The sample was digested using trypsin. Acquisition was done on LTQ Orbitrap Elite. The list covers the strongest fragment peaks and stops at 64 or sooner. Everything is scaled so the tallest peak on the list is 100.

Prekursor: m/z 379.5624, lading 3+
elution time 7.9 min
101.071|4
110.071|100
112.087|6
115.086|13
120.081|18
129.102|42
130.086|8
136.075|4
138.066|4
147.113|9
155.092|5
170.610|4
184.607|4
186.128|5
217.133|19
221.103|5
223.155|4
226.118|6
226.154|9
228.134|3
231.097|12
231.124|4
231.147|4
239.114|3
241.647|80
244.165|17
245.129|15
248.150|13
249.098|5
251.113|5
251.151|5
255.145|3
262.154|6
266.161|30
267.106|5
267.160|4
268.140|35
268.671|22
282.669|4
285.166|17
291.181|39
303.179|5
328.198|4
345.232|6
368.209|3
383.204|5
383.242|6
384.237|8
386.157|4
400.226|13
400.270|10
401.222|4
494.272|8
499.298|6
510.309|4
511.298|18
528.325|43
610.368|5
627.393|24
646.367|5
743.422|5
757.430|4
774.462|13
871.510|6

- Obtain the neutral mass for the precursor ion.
  1135.665 Da, found by subtracting 1.00728 from the m/z and multiplying the difference by 3.

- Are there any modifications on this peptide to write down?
  None.

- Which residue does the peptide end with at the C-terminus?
  K (lysine).

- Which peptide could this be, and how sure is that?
  HKPFVQRPK, 99%

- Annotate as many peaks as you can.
  101.071 -> immonium Q, 110.071 -> immonium H, 112.087 -> immonium R-NH3, 120.081 -> immonium F, 129.102 -> y1-H2O, 130.086 -> y1-NH3, 147.113 -> y1, 226.154 -> y2-H2O, 244.165 -> y2, 248.150 -> b2-H2O, 266.161 -> b2, 383.242 -> y3-NH3, 384.237 -> int VQR, 400.270 -> y3, 511.298 -> y4-NH3, 528.325 -> y4, 610.368 -> y5-NH3, 627.393 -> y5, 757.430 -> y6-NH3, 774.462 -> y6, 871.510 -> y7

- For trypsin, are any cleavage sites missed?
  It has none.

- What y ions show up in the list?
  y1, y2, y3, y4, y5, y6 and y7.

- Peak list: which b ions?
  b2.

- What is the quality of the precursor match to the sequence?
  By calculation the m/z is 379.5611, which means an error of +3.4 ppm.